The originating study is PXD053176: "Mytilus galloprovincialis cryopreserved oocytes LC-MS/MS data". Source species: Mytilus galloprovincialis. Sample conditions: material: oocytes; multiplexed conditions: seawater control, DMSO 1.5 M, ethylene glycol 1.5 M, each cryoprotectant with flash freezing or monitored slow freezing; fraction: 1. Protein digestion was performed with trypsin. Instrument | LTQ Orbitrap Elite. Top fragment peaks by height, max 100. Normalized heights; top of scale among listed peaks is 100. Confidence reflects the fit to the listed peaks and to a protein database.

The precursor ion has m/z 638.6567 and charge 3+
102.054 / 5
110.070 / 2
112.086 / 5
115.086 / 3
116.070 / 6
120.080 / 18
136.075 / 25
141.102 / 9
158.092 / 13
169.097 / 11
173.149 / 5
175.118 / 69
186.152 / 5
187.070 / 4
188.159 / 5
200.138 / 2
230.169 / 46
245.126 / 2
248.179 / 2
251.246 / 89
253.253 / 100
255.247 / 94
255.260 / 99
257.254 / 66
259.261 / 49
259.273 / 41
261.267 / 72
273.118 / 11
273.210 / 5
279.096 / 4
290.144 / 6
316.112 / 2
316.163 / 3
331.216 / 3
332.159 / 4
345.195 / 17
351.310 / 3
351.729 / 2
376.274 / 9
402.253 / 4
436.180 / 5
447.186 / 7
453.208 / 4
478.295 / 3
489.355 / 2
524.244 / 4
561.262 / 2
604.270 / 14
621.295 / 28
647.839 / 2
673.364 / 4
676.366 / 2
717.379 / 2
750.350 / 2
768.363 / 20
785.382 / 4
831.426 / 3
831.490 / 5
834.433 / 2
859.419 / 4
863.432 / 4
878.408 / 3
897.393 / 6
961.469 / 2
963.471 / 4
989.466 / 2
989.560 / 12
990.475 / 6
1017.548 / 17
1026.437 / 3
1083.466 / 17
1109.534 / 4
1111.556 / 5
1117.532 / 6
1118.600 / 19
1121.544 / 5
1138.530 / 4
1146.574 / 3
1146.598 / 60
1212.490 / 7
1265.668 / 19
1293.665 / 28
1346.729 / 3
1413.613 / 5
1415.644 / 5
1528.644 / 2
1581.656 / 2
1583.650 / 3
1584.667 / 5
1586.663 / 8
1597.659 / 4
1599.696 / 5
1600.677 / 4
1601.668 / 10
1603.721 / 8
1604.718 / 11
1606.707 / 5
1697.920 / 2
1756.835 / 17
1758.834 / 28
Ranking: {"[+229.1629]-DK[+229.1629]EGEEFPAYDR": 0.99}
Modified residues: a TMT 6/10/11-plex tag on the N-terminus and a TMT 6/10/11-plex tag on K2
Calculated mass: 1912.9573 Da
Error: -4.7 ppm
Intensity explained: 35%
Cleavages seen: 11 of 11
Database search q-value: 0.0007
Species: Mytilus galloprovincialis
Residues the ladder does not order: none
Annotated peaks: [(102.054, "imm. E"), (112.086, "imm. R-NH3"), (120.080, "imm. F"), (136.075, "imm. Y"), (158.092, "y(1)-NH3"), (175.118, "y(1)"), (230.169, "intact tag"), (273.118, "y(2)-NH3"), (290.144, "y(2)"), (316.112, "internal-EGE"), (316.163, "internal-FPA"), (332.159, "internal-PAY"), (345.195, "b(1)"), (351.729, "b(2) 2+"), (436.180, "y(3)-NH3"), (447.186, "internal-PAYD"), (453.208, "y(3)"), (524.244, "y(4)"), (604.270, "y(5)-NH3"), (621.295, "y(5)"), (673.364, "internal-K[+229.1629]EGE"), (750.350, "y(6)-H2O"), (768.363, "y(6)"), (785.382, "y(11) 2+"), (831.490, "b(3)"), (989.560, "a(5)"), (1017.548, "b(5)"), (1026.437, "y(8)"), (1083.466, "y(9)"), (1118.600, "a(6)"), (1146.598, "b(6)"), (1265.668, "a(7)"), (1293.665, "b(7)")]